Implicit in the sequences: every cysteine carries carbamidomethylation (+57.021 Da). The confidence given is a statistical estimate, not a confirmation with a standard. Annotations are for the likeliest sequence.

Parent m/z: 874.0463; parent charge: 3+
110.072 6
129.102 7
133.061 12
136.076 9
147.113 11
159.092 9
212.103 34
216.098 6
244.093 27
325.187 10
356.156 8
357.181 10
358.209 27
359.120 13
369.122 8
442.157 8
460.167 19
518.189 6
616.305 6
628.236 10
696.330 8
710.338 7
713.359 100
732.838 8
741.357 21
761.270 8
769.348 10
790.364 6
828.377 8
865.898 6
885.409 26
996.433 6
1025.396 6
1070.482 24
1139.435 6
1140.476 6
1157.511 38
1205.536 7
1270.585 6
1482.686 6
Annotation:
m/z 147.113: y1 +K
m/z 358.209: y3 +PN
m/z 616.305: y6 +GSN
m/z 713.359: y7 +P
m/z 357.181: y7^2
m/z 828.377: y8 +D
m/z 885.409: y9 +G
m/z 1070.482: y11 +GQ
m/z 1157.511: y12 +S
m/z 1270.585: y13 +L
m/z 741.357: y15^2 +PN
m/z 244.093: b2 +DQ
m/z 359.120: b3 +D
m/z 460.167: b4 +T
m/z 761.270: b6 +WD
m/z 1025.396: b8 +YT
m/z 1139.435: b9 +N
m/z 129.102: y1-H2O
m/z 696.330: y7-NH3
m/z 996.433: y10-NH3
m/z 1140.476: y12-NH3
m/z 732.838: y15-NH3^2
m/z 442.157: b4-H2O
m/z 628.236: b5-H2O
m/z 216.098: a2
m/z 212.103: NP internal
m/z 325.187: PNL internal
m/z 356.156: PGSN internal
m/z 518.189: DTWD internal
m/z 136.076: imm Y
m/z 159.092: imm W
Proposed sequence: DQDTWDYTNPNLSGQGDPGSNPNK, probability 99%
Modified residues: none; Chemical formula: C109H158N32O44; Mass error: +2.3 ppm; Matched intensity: 88%; From protein: Heterogeneous nuclear ribonucleoprotein L (HNRNPL, P14866); Location: 279-302; Taxon: Homo sapiens; Stretches of unproven order: D1-Q2, W5-D6, Y7-T8, P10-N11, G14-Q15, G19-N21, P22-N23

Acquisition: Sampled organism(s): Homo sapiens. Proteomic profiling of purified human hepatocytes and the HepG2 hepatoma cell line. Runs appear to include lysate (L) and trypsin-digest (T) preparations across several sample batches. Sample conditions: method: Q Exactive, LC-MS/MS. Fragmentation was carried out by HCD.